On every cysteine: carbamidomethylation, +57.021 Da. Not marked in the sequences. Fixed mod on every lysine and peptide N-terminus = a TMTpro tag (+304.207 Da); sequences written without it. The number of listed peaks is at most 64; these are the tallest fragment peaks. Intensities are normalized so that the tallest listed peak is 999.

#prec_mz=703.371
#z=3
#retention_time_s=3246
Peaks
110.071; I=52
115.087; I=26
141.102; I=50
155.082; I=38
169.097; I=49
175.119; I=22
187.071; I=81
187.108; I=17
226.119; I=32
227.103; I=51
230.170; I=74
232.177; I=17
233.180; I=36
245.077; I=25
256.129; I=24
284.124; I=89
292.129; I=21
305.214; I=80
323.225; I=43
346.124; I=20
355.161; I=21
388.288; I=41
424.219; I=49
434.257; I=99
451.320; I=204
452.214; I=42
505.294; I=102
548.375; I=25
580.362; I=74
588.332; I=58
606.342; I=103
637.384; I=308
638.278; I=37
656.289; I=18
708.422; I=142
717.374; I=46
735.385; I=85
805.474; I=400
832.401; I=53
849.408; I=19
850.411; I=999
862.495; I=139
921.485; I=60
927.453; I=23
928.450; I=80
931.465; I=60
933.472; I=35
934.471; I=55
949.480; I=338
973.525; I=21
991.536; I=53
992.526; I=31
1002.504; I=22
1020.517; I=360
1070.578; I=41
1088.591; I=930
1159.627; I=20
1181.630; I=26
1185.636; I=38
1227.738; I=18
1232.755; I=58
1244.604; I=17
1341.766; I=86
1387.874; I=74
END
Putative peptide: EATEDVAPQ(deam)GPAGEK [near certain, 99%]
Modifications: deamidation on Q9; Molecular formula: C78[13C]14H148N18[15N]4O33; Monoisotopic mass: 2107.0930 Da; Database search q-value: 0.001; Protein: Amphiphysin (Amph, O08838); Precursor neutral mass: 2107.091 Da; Order not fixed by the main ion series: none
Fragment assignments:
451.320 y1
580.362 y2
637.384 y3
708.422 y4
805.474 y5
862.495 y6
991.536 y7
1088.591 y8
1159.627 y9
434.257 b1
505.294 b2
606.342 b3
735.385 b4
850.411 b5
949.480 b6
1020.517 b7
973.525 y7-18
1070.578 y8-18
588.332 b3-18
717.374 b4-18
832.401 b5-18
931.465 b6-18
1002.504 b7-18
921.485 a6
992.526 a7
141.102 internal AP-28
155.082 internal GP
169.097 internal AP
187.071 internal Q(deam)G
226.119 internal GPA
227.103 internal PQ(deam)
245.077 internal ED
284.124 internal PQ(deam)G
346.124 internal TED
355.161 internal APQ(deam)G
452.214 internal PQ(deam)GPA
305.214 cleaved tag

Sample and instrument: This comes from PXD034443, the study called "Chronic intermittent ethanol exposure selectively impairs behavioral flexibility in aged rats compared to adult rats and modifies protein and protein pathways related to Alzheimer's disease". The biological material was derived from Rattus norvegicus. Conditions of this sample: material: hippocampus; time: young adult (8 weeks old at start); tmt mix: ethanol gavage and water gavage rats; fraction: 4. Protease for the digest: trypsin. MS instrument: Q Exactive HF.